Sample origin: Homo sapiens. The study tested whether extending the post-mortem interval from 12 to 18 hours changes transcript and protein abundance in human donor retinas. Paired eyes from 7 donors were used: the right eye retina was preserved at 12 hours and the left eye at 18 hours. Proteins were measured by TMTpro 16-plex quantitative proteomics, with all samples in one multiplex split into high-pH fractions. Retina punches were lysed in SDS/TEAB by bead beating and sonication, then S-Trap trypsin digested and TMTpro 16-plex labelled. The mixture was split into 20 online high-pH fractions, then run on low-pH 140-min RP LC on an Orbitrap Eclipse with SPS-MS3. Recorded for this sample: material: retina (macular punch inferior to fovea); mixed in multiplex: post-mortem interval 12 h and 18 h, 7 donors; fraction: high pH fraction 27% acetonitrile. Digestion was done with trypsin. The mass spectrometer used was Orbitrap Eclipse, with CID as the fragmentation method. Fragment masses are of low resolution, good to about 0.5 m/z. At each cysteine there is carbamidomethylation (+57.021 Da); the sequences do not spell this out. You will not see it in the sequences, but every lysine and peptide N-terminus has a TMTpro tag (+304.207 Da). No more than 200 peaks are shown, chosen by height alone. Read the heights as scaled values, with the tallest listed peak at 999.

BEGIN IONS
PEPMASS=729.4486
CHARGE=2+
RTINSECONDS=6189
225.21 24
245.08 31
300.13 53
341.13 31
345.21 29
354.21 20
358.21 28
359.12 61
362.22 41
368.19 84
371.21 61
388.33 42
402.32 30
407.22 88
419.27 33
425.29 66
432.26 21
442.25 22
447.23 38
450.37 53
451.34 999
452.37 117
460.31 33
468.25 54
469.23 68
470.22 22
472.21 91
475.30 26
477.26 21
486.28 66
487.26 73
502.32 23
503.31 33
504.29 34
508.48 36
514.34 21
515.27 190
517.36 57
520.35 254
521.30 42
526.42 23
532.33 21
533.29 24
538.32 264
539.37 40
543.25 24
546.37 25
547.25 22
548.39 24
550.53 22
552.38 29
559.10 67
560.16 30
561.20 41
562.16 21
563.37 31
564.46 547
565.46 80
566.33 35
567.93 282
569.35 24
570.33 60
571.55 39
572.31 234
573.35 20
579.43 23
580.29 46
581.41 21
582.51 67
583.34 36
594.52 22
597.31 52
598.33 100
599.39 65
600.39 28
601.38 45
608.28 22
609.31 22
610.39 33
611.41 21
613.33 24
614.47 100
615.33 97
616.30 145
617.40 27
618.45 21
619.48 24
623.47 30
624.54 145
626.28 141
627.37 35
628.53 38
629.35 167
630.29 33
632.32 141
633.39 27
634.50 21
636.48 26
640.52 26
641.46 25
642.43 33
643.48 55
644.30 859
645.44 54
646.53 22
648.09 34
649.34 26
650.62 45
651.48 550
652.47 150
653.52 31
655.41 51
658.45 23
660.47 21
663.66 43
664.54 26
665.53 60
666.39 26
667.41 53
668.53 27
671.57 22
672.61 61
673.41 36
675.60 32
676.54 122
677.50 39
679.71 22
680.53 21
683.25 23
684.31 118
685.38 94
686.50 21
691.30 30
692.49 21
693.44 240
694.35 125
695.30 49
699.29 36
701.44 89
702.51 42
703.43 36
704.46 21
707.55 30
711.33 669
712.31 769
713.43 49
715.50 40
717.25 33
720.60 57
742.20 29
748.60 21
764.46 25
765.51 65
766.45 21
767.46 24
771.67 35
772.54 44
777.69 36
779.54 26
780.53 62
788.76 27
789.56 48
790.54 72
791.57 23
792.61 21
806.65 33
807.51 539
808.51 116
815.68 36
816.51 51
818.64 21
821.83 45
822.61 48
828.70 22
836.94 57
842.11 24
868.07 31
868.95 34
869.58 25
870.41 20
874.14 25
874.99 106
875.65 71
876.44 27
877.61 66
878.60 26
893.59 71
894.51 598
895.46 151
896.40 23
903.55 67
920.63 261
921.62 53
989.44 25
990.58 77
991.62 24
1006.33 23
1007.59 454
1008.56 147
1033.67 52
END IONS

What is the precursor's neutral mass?
Neutral mass = 2 × (m/z − 1.00728) = 1456.883 Da.

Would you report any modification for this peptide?
Modified: yes (oxidation on M1).

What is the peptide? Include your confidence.
M(+15.99)LLESLK
Probability: 0.99

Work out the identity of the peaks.
y1 +K 451.34
y2 +L 564.46
y3 +S 651.48
y4 +E 780.53
y5 +L 893.59
b4 807.51
b5 +S 894.51
b6 +L 1007.59
b3-H2O 660.47
y3 isotope 652.47
b4 isotope 808.51
b5 isotope 895.46
b6 isotope 1008.56

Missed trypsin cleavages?
No missed sites.